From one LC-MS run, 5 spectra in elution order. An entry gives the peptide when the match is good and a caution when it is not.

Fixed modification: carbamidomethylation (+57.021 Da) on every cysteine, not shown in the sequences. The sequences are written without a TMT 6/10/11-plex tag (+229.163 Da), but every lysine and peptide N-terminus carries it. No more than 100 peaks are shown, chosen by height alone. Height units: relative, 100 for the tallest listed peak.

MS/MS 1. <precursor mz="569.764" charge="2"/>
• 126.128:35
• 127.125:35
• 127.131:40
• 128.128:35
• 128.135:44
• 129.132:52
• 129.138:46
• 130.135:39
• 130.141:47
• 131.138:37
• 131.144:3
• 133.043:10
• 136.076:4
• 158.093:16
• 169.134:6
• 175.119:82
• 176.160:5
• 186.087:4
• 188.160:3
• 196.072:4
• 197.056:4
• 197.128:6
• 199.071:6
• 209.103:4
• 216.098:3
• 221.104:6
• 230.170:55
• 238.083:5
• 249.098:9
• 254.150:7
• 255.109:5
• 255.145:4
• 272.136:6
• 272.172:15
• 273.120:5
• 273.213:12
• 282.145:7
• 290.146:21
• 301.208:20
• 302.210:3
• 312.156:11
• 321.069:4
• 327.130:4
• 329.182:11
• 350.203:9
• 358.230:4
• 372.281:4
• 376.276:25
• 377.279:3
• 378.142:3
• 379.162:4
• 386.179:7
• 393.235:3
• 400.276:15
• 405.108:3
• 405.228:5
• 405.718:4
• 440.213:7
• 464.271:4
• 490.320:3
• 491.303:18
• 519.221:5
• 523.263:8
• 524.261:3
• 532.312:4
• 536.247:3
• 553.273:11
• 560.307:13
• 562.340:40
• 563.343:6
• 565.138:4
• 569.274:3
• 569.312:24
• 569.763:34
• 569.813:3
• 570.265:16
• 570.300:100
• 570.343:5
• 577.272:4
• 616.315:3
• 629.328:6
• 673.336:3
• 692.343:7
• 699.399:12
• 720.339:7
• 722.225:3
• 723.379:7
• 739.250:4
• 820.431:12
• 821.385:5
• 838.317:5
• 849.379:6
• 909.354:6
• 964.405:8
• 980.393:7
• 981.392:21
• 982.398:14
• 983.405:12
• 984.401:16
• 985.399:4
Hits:
- AVCCEDR	0.98
Theoretical neutral mass: 1137.5110 Da
Backbone bonds with an ion: 6 of 6
Protein: Progranulin (Grn, P28798)
Taxon: Mus musculus
Peptide ends: one end was not made by the enzyme
Stretches of unproven order: none
Peak identities:
m/z 126.128: reporter ion
m/z 127.125: reporter ion
m/z 127.131: reporter ion
m/z 128.128: reporter ion
m/z 128.135: reporter ion
m/z 129.132: reporter ion
m/z 129.138: reporter ion
m/z 130.135: reporter ion
m/z 130.141: reporter ion
m/z 131.138: reporter ion
m/z 131.144: reporter ion
m/z 133.043: imm(C(cam))
m/z 158.093: y1-17
m/z 175.119: y1
m/z 230.170: cleaved tag
m/z 272.136: y2-18
m/z 273.120: y2-17
m/z 273.213: a1
m/z 290.146: y2
m/z 301.208: b1
m/z 302.210: b1 M+1
m/z 372.281: a2
m/z 400.276: b2
m/z 405.108: internal CED
m/z 532.312: a3
m/z 560.307: b3
m/z 565.138: internal CCED
m/z 569.763: precursor^2
m/z 570.265: precursor^2 M+1
m/z 692.343: a4
m/z 720.339: b4
m/z 722.225: y5-17
m/z 739.250: y5
m/z 821.385: a5
m/z 838.317: y6
m/z 849.379: b5
m/z 964.405: b6

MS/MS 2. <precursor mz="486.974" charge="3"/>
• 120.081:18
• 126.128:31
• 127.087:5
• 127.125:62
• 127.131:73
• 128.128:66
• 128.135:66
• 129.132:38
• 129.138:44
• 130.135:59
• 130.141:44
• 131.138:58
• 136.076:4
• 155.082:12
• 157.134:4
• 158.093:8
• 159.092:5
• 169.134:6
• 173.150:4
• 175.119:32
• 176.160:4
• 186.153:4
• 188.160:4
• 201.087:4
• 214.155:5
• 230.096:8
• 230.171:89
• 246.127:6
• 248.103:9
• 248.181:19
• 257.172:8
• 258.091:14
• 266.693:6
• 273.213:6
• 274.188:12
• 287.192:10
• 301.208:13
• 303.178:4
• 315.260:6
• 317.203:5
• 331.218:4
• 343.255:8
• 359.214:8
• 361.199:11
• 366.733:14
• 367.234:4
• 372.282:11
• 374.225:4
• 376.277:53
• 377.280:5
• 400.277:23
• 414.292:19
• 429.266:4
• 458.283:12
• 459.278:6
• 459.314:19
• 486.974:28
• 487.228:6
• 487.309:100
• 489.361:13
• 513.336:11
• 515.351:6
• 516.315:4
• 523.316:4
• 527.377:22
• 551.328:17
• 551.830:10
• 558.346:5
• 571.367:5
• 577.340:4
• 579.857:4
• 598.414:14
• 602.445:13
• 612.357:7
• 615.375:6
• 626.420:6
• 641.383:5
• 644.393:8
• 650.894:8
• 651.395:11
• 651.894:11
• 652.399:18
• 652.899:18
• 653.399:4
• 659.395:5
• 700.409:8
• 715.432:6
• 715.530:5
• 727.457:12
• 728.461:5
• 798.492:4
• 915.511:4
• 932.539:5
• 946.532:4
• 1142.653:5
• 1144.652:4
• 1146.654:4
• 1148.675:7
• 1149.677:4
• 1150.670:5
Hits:
- ALLAEAERK	0.99
Theoretical neutral mass: 1457.8972 Da
Backbone bonds with an ion: 8 of 8
Protein: Alpha-soluble NSF attachment protein (Napa, Q9DB05)
Taxon: Mus musculus
Peptide ends: one end was not made by the enzyme
Stretches of unproven order: none
Peak identities:
m/z 126.128: reporter ion
m/z 127.125: reporter ion
m/z 127.131: reporter ion
m/z 128.128: reporter ion
m/z 128.135: reporter ion
m/z 129.132: reporter ion
m/z 129.138: reporter ion
m/z 130.135: reporter ion
m/z 130.141: reporter ion
m/z 131.138: reporter ion
m/z 230.171: cleaved tag
m/z 266.693: y2^2
m/z 273.213: a1
m/z 301.208: b1
m/z 331.218: y3^2
m/z 366.733: y4^2
m/z 367.234: y4^2 M+1
m/z 376.277: y1
m/z 377.280: y1 M+1
m/z 414.292: b2
m/z 486.974: precursor^3
m/z 515.351: y2-17
m/z 523.316: y7^2
m/z 527.377: b3
m/z 579.857: y8^2
m/z 598.414: b4
m/z 644.393: y3-17
m/z 715.432: y4-17
m/z 727.457: b5
m/z 728.461: b5 M+1
m/z 798.492: b6
m/z 915.511: y6-17
m/z 932.539: y6

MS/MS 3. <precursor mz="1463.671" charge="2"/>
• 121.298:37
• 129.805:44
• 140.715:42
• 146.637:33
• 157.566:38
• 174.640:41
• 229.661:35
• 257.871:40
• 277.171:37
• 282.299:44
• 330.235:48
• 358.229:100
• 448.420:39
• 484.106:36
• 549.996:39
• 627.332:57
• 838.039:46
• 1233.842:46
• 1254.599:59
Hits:
- QPGDPSNTSAEDGADSGYVAADDTLSR as its M+1 isotope	0.60
Peak identities:
m/z 330.235: a1
m/z 358.229: b1
m/z 627.332: b4
m/z 1254.599: y12

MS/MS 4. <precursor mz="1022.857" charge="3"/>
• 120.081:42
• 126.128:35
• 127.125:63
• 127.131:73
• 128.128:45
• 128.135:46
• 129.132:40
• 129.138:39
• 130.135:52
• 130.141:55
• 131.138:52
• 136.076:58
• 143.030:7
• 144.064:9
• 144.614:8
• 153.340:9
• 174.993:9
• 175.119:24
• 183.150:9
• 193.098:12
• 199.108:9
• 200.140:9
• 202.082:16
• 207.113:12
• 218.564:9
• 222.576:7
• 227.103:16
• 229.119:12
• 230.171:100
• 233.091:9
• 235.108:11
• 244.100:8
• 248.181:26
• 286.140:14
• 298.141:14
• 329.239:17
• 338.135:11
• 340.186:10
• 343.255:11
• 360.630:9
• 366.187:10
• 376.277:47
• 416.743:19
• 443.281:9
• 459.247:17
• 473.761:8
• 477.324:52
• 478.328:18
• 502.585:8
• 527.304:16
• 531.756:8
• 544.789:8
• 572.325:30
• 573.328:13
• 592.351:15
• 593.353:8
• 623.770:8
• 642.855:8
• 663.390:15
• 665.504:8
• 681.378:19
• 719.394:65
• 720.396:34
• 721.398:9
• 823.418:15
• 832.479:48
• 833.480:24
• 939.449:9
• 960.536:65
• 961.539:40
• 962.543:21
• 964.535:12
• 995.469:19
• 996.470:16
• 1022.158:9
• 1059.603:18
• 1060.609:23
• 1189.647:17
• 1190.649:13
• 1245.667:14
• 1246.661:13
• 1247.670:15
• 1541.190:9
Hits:
- VNEFLQVEGYSNIYAIGDCADTK as its M+2 isotope	0.98
Theoretical neutral mass: 3063.5265 Da
Backbone bonds with an ion: 14 of 22
Protein: Ferroptosis suppressor protein 1 (Aifm2, Q8BUE4)
Taxon: Mus musculus
Stretches of unproven order: E8-G9, Y10-I16, G17-D18
Peak identities:
m/z 120.081: imm(F)
m/z 126.128: reporter ion
m/z 127.125: reporter ion
m/z 127.131: reporter ion
m/z 128.128: reporter ion
m/z 128.135: reporter ion
m/z 129.132: reporter ion
m/z 129.138: reporter ion
m/z 130.135: reporter ion
m/z 130.141: reporter ion
m/z 131.138: reporter ion
m/z 136.076: imm(Y)
m/z 202.082: internal SN
m/z 207.113: internal YA-28
m/z 229.119: internal VE
m/z 230.171: cleaved tag
m/z 235.108: internal YA
m/z 286.140: internal VEG
m/z 329.239: b1
m/z 376.277: y1
m/z 443.281: b2
m/z 477.324: y2
m/z 478.328: y2 M+1
m/z 572.325: b3
m/z 573.328: b3 M+1
m/z 592.351: y3
m/z 593.353: y3 M+1
m/z 663.390: y4
m/z 719.394: b4
m/z 720.396: b4 M+1
m/z 721.398: b4 M+2
m/z 823.418: y5
m/z 832.479: b5
m/z 833.480: b5 M+1
m/z 960.536: b6
m/z 961.539: b6 M+1
m/z 962.543: b6 M+2
m/z 995.469: y7
m/z 996.470: y7 M+1
m/z 1059.603: b7
m/z 1060.609: b7 M+1
m/z 1245.667: b9
m/z 1246.661: b9 M+1
m/z 1247.670: b9 M+2

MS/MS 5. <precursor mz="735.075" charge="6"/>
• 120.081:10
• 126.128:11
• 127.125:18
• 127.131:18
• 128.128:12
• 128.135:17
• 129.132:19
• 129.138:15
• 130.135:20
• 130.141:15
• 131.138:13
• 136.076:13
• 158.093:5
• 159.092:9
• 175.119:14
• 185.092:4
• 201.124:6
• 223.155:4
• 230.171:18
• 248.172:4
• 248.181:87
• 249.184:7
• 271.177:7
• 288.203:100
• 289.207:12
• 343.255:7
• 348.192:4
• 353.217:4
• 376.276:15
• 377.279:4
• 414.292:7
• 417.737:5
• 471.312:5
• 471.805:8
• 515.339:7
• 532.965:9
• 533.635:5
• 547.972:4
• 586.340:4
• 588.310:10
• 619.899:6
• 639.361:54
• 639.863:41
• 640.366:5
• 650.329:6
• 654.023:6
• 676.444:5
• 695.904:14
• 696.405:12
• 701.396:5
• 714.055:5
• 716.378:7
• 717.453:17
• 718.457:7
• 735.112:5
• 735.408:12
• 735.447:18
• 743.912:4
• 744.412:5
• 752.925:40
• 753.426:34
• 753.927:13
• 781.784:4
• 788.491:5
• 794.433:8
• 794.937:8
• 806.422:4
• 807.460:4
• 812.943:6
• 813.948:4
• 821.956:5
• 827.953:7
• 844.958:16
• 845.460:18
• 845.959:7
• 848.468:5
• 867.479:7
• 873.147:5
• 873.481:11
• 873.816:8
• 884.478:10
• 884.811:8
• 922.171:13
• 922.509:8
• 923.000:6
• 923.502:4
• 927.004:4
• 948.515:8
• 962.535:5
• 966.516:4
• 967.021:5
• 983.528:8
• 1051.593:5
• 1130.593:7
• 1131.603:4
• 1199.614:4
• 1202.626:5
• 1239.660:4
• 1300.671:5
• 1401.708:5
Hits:
- TLRLTTPTYGDLNHLVSLTMSGITTSLRFPGQLNADLR as its M+3 isotope	0.85
Theoretical neutral mass: 4401.3681 Da
Backbone bonds with an ion: 9 of 37
Protein: Tubulin beta-1 chain (Tubb1, A2AQ07)
Taxon: Mus musculus
Stretches of unproven order: T1-I23, S26-R28, P30-Q32, N34-D36
Peak identities:
m/z 120.081: imm(F)
m/z 126.128: reporter ion
m/z 127.125: reporter ion
m/z 127.131: reporter ion
m/z 128.128: reporter ion
m/z 128.135: reporter ion
m/z 129.132: reporter ion
m/z 129.138: reporter ion
m/z 130.135: reporter ion
m/z 130.141: reporter ion
m/z 131.138: reporter ion
m/z 136.076: imm(Y)
m/z 158.093: y1-17
m/z 175.119: y1
m/z 230.171: cleaved tag
m/z 271.177: y2-17
m/z 288.203: y2
m/z 289.207: y2 M+1
m/z 588.310: y5
m/z 701.396: y6
m/z 743.912: y13^2
m/z 744.412: y13^2 M+1
m/z 794.433: y14^2
m/z 794.937: y14^2 M+1
m/z 844.958: y15^2
m/z 845.460: y15^2 M+1
m/z 845.959: y15^2 M+2
m/z 983.528: y9
m/z 1130.593: y10
m/z 1131.603: y10 M+1

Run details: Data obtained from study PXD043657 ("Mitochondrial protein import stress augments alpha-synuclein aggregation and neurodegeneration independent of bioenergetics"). The sample comes from Mus musculus. Sample details: material: spinal cord, Triton X-100 insoluble fraction; extract: 0.5% Triton X-100 insoluble fraction. The digesting enzyme was trypsin. The mass spectrometer used for acquisition was Orbitrap Fusion Lumos.